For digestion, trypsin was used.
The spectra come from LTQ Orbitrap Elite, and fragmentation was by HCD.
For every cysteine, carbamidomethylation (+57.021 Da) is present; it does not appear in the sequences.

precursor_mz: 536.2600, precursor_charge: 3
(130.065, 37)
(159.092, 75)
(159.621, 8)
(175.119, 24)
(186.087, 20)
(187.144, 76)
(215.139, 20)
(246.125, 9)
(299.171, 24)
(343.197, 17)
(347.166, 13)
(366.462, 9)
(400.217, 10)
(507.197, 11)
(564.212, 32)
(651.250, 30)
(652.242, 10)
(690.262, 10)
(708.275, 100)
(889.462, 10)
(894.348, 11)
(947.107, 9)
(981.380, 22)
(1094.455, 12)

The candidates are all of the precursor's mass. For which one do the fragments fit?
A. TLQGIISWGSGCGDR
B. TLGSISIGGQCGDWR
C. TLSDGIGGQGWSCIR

Option: A; peptide: TLQGIISWGSGCGDR.

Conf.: 99%
Explained peaks:
- y1, 175.12
- y3, 347.17
- y4, 507.20
- y5, 564.21
- y6, 651.25
- y7, 708.28
- y8, 894.35
- y9, 981.38
- y10, 1094.46
- b2, 215.14
- b3, 343.20
- b4, 400.22
- y7-H2O, 690.26
- a2, 187.14
- int. QG, 186.09
- int. LQG, 299.17
- imm. W, 159.09